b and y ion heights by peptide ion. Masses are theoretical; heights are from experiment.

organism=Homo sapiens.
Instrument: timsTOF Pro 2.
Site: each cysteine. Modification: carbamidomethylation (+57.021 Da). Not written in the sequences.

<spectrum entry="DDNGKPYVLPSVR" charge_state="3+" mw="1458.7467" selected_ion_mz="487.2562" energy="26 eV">
<mz>1002.4891 930.5407 889.4050 790.3366 627.2733 571.3562 458.2722 361.2194 274.1874</mz>
<intensity>590 472 157 1000 520 748 803 960 842</intensity>
<annotation>"b9" "y8" "b8" "b7" "b6" "y5" "y4" "y3" "y2"</annotation>
</spectrum>

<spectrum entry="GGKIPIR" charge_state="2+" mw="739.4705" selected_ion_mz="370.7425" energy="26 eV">
<mz>683.4563 626.4348 498.3398 385.2558 356.2292</mz>
<intensity>534 617 1000 631 609</intensity>
<annotation>"y6" "y5" "y4" "y3" "b4"</annotation>
</spectrum>

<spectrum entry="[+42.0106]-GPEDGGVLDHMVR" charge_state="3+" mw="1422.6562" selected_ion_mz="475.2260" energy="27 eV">
<mz>1098.5360 770.3978 767.3570 662.8193 654.2729 625.2795 614.2930 549.7717 492.2582 385.7025</mz>
<intensity>472 416 480 728 992 856 760 72 1000 864</intensity>
<annotation>"y10" "y6" "b8" "y12^2" "b7" "b12^2" "y11^2" "y10^2" "y9^2" "y6^2"</annotation>
</spectrum>

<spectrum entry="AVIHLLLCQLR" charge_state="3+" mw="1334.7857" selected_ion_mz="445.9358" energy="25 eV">
<mz>920.5386 915.5444 802.4604 689.3763 647.4239 583.3474 576.2922 534.3398 421.2558 416.2616</mz>
<intensity>884 536 554 438 875 1000 911 643 527 866</intensity>
<annotation>"b8" "y7" "y6" "y5" "b6" "y9^2" "y4" "b5" "b4" "y3"</annotation>
</spectrum>

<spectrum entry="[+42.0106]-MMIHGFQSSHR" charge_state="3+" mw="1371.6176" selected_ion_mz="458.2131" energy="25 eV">
<mz>955.4493 887.3903 818.3904 761.3689 614.3005 612.2632 600.2905 555.2418 486.2419 478.2283 399.2099 312.1779 305.0988</mz>
<intensity>140 318 777 293 1000 542 777 529 644 439 465 153 599</intensity>
<annotation>"y8" "b7" "y7" "y6" "y5" "b5" "y10^2" "b4" "y4" "y8^2" "y3" "y2" "b2"</annotation>
</spectrum>